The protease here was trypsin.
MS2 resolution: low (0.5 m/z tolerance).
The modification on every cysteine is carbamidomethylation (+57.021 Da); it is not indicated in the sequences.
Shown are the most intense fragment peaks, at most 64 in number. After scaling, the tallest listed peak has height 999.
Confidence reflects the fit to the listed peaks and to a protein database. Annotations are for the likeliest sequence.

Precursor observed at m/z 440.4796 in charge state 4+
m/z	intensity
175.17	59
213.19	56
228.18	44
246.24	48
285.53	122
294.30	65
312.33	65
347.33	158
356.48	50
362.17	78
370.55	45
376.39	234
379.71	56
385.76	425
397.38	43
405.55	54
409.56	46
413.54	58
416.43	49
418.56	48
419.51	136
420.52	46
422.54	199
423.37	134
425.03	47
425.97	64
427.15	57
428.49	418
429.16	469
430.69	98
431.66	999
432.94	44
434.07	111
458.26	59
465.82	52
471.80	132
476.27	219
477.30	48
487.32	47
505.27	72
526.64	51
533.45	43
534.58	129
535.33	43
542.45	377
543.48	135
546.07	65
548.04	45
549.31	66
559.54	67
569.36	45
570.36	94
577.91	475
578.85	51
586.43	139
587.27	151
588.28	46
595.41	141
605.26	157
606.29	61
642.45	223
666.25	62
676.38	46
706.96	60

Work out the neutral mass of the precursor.
The calculation (m/z − 1.00728) × 4 returns 1757.889 Da.

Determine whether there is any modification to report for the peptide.
No reportable modification.

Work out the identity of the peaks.
ion	m/z
y1 +R	175.17
y2 +A	246.24
y3 +T	347.33
y4 +E	476.27
y5 +E	605.26
y6 +A	676.38
y11 2+	595.41
b5	570.36
b10 2+	542.45
b11 2+ +A	577.91
b11 3+	385.76
b12 2+ +E	642.45
b13 3+ +E	471.80
y5-H2O	587.27
y11-H2O 2+	586.43
y4 isotope	477.30
y5 isotope	606.29

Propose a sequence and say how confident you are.
1) LKQAEADKQAAEETAR 0.99

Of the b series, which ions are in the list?
b5, b10, b11, b12 and b13.